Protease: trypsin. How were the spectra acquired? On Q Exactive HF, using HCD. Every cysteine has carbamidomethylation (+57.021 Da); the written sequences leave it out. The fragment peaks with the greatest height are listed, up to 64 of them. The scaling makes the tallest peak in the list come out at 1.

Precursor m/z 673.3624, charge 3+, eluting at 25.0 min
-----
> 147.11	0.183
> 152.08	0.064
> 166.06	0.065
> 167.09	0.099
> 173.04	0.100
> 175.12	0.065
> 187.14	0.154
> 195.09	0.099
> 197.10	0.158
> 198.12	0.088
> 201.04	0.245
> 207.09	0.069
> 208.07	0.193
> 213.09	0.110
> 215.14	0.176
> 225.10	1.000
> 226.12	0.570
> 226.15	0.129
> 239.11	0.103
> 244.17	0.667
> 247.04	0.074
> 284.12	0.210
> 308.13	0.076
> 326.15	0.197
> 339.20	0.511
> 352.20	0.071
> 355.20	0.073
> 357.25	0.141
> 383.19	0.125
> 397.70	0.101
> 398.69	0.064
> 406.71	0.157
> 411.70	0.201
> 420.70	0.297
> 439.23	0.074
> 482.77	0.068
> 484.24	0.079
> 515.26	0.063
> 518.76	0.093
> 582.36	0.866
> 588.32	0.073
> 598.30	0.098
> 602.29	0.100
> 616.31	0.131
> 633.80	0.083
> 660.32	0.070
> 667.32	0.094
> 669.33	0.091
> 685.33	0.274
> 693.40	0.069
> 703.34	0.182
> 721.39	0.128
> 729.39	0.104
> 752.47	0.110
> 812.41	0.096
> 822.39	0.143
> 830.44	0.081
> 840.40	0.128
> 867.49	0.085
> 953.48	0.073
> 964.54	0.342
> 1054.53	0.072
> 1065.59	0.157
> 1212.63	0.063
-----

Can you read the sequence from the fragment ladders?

Given a precursor m/z of 673.3624 and a charge of 3+, the neutral mass equals 2017.065 Da.

Here is the y series, read from the C-terminus and starting from water plus a proton (19.018):
y1 147.11: +128.09 = K
y2 244.17: +97.06 = P
y3 357.25: +113.08 = L/I
y5 582.36: +225.11 = a gap (could be P + Q, in either order)
y7 752.47: +170.11 = a gap (could be A + V, or G + L/I, in either order)
y8 867.49: +115.02 = D
y9 964.54: +97.05 = P
y10 1065.59: +101.05 = T
From the last y ion up to MH+: 952.48 = unidentified residues

The b series is read from the N-terminus and starts from a proton (1.007):
b2 225.10: +224.09 = a gap (could be H + S, in either order)
b3 326.15: +101.05 = T
b4 439.23: +113.08 = L/I
b5 602.29: +163.06 = Y
b6 703.34: +101.05 = T
b7 840.40: +137.06 = H
b8 953.48: +113.08 = L/I
b9 1054.53: +101.05 = T

Putting the steps together: (224.09 Da)TLYTHLTPD(170.11 Da)(225.11 Da)LPK. This is not a full sequence. L = Leu or Ile.

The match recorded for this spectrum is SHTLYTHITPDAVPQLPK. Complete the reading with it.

- SH: calculated 224.091, observed 224.09
- AV: calculated 170.106, observed 170.11
- PQ: calculated 225.111, observed 225.11
Peptide mass: 2017.063 Da (calculated).

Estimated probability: 0.99
Fragment annotation: 147.11 y1, 187.14 int(TL-CO), 197.10 a2, 198.12 int(PQ-CO), 207.09 b2-H2O, 213.09 int(PD), 215.14 int(TL), 225.10 b2, 226.12 int(PQ), 226.15 y2-H2O, 239.11 int(HT), 244.17 y2, 284.12 int(PDA), 308.13 b3-H2O, 326.15 b3, 339.20 int(PQL), 352.20 int(HTL), 357.25 y3, 383.19 int(PDAV), 411.70 b7-H2O 2+, 420.70 b7 2+, 439.23 b4, 482.77 y9 2+, 515.26 int(HTLY), 518.76 b9-H2O 2+, 582.36 y5, 602.29 b5, 633.80 b11 2+, 660.32 b12-H2O 2+, 669.33 b12 2+, 685.33 b6-H2O, 703.34 b6, 752.47 y7, 822.39 b7-H2O, 840.40 b7, 867.49 y8, 953.48 b8, 964.54 y9, 1054.53 b9, 1065.59 y10